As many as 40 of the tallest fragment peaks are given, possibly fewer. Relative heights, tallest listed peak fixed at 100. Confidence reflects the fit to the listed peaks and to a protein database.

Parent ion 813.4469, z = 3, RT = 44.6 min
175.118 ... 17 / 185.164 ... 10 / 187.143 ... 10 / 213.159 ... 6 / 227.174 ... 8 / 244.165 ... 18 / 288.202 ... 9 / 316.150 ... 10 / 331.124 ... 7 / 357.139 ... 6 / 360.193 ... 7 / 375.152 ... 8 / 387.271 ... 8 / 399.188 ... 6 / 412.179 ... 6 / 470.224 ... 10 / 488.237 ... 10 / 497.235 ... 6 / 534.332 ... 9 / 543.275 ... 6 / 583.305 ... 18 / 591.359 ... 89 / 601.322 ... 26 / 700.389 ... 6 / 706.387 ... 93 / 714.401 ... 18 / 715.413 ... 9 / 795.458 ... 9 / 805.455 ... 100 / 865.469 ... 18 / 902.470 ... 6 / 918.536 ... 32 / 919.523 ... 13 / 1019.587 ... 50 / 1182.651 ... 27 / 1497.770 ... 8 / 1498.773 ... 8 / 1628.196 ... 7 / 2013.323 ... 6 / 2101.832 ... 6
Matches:
* ATSDLLLVQSDLYTLVDGFVIR - almost certain
Mods: none
Molecular formula: C111H180N26O35
Precursor error: +3.5 ppm
Intensity explained: 82%
Backbone bonds with an ion: 15 of 21
Precursor neutral mass: 2437.319 Da
Interpreted peaks:
y_1+: 175.118
y_2+: 288.202
y_3+: 387.271
y_4+: 534.332
y_5+: 591.359
y_6+: 706.387
y_7+: 805.455
y_8+: 918.536
y_9+: 1019.587
y_10+: 1182.651
y_13+: 1497.770
b_4+: 375.152
b_5+: 488.237
b_6+: 601.322
b_7+: 714.401
b_4-H2O+: 357.139
b_5-H2O+: 470.224
b_6-H2O+: 583.305
b_8-H2O+: 795.458
internal LV-CO: 185.164
internal LV: 213.159
internal LL: 227.174
internal SDL: 316.150
internal QSD: 331.124
y_13+ M+1: 1498.773

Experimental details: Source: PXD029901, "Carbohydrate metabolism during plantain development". The specimen is from Musa AAB Group. Fruit pulp proteomes of two plantain banana cultivars were followed from bunch emergence to maturity to study starch and sugar synthesis and breakdown. Five plants per cultivar were sampled repeatedly, one fruit per plant, at successive weeks after bunch emergence (6 to 12 weeks analysed by proteomics), combined with metabolite quantification and flux modelling. Sample details: material: fruit pulp; extract: phenol extraction, ammonium acetate precipitation, tryptic digest. Protein cleavage by trypsin. The data come from Q Exactive.